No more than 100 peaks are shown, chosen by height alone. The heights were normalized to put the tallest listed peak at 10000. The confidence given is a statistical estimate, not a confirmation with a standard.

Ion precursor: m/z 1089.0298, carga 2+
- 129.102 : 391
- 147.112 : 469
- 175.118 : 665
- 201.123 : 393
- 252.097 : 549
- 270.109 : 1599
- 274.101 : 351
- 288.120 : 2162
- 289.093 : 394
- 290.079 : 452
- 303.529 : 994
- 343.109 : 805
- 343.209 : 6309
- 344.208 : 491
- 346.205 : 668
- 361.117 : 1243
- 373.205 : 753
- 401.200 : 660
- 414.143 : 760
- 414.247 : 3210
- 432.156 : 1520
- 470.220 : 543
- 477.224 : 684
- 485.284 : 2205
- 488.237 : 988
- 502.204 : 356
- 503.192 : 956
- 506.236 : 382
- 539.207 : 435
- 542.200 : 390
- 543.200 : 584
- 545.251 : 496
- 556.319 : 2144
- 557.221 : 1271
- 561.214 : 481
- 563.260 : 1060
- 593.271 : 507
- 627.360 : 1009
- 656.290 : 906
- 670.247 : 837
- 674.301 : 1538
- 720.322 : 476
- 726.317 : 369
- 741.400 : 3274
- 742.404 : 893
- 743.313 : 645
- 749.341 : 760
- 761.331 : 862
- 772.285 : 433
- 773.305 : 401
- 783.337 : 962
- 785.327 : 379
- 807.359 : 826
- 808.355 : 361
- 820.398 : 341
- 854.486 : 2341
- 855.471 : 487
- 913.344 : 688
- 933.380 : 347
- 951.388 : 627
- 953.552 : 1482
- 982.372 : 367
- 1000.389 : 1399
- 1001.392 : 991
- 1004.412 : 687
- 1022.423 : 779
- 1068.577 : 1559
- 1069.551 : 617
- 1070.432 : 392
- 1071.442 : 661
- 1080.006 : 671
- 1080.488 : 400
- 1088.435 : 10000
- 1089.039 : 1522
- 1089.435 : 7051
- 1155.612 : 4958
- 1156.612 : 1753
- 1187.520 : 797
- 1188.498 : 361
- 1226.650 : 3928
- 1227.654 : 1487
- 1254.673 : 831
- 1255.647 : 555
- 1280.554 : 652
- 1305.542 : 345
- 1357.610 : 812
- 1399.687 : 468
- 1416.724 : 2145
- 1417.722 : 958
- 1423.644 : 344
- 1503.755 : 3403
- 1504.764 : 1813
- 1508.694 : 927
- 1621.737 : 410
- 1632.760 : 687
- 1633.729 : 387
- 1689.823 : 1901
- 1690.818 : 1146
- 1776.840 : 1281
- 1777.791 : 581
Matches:
  ATDLSGEAW(kyn)ATDVVNSAAAPAR (0.30)
What each peak is: y1+ (175.118); y3+ (343.209); y4+ (414.247); y5+ (485.284); y6+ (556.319); y15+ (1503.755); y17+ (1689.823); y18+ (1776.840); b3+ (288.120); b4+ (401.200); b5+ (488.237); b6+ (545.251); b7+ (674.301); b16+ (1621.737); b3-H2O+ (270.109); b5-H2O+ (470.220); b7-H2O+ (656.290); int SGE (274.101); y15+ isotope (1504.764); y17+ isotope (1690.818)

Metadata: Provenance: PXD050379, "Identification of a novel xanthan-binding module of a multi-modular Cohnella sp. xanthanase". Derived from Cohnella sp. Culture supernatants in LDS buffer, short NuPAGE run, in-gel trypsin digestion; nanoLC C18 110 min gradient on Q Exactive HF-X, positive DDA HCD; MaxQuant LFQ. The sample: strain: 56 VKM B-36720; genome: JAZDQE000000000; material: culture supernatant (secretome); extract: in-gel tryptic digest. Digest: trypsin. Note that fragmentation was by HCD.